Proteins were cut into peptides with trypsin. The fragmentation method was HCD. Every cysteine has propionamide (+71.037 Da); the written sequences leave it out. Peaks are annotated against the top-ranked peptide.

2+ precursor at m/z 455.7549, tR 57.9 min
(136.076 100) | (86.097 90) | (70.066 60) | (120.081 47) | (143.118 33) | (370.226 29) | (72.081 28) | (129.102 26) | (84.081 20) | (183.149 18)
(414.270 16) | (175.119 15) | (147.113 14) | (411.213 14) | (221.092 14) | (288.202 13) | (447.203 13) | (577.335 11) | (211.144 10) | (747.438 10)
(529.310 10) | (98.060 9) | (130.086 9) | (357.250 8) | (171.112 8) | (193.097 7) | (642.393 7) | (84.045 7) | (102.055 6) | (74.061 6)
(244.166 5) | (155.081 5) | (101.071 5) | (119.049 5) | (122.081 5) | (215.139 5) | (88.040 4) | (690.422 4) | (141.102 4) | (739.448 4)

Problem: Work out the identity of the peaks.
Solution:
immonium Y	136.076
immonium L/I	86.097
immonium P	70.066
internal-GL-CO	143.118
y(1)-H2O	129.102
immonium K-NH3	84.081
internal-PI-CO	183.149
y(4)	414.270
y(1)	147.113
b(2)	221.092
y(5)	577.335
internal-PI	211.144
y(7)	747.438
y(1)-NH3	130.086
y(3)	357.250
internal-GL	171.112
a(2)	193.097
internal-GP	155.081
y(6)	690.422

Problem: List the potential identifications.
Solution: YGLYGPIK (0.99)